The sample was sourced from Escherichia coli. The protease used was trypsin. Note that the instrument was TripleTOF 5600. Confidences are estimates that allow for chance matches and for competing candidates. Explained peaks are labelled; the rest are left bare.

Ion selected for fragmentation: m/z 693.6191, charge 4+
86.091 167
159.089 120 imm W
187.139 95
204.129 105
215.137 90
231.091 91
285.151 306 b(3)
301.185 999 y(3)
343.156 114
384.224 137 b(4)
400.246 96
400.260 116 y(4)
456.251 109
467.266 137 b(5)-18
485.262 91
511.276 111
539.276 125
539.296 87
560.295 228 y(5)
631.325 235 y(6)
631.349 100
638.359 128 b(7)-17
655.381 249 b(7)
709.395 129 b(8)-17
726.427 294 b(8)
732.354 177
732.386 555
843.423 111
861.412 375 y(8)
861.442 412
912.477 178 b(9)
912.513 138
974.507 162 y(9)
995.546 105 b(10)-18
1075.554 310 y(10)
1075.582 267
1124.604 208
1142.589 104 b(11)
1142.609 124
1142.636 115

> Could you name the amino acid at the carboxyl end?
K (lysine).

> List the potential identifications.
VGQVTGLAWTEVGGDLLTIETAC(cam)VPGK [almost certain, 99%]

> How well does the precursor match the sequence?
Compared with the calculated m/z (693.6126), the error amounts to +9.4 ppm.

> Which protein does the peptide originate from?
Lon protease (lon, P0A9M0), residues 595 to 621.